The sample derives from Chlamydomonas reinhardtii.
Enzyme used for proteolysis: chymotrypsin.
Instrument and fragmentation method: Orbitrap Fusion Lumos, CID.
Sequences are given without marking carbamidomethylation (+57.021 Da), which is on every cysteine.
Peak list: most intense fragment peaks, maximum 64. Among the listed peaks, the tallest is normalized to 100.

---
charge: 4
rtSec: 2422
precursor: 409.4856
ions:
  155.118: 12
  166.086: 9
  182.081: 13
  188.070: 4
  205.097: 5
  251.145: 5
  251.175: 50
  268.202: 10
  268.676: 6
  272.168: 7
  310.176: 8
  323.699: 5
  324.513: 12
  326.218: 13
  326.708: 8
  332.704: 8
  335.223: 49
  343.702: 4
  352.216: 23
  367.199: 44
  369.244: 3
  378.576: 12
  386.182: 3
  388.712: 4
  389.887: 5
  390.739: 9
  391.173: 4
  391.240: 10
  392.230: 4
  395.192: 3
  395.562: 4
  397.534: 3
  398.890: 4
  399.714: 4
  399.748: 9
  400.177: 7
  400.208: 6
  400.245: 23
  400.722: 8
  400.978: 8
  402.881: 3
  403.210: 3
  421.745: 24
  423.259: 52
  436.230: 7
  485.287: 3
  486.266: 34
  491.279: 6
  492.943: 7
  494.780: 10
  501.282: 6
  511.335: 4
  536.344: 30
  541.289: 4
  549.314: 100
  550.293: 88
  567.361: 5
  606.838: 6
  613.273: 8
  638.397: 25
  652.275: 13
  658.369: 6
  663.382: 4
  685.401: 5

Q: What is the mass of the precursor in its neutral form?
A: The expression (m/z − 1.00728) × 4 evaluates to 1633.913 Da.

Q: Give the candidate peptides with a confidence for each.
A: LRERSTVEQLIKY
Posterior probability: 99%
Next best: none

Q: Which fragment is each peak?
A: 182.081 is y1+, 268.676 is y4++, 310.176 is y2+, 324.513 is b8+++, 332.704 is y5++, 367.199 is b9+++, 388.712 is y6-NH3++, 421.745 is b7++, 423.259 is y3+, 485.287 is b12+++, 486.266 is b8++, 536.344 is y4+, 541.289 is b9-H2O++, 550.293 is b9++, 606.838 is b10++, 663.382 is b11++

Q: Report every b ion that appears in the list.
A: b7, b8, b9, b10, b11 and b12.

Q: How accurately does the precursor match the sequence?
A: m/z (calc) = 409.4861; error = -1.1 ppm.

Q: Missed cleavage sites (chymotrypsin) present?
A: Missed sites: 2, after L1 and L10.

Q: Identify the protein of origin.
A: Uncharacterized protein (CHLRE_12g484150v5, A0A2K3D1N3), residues 49 to 61.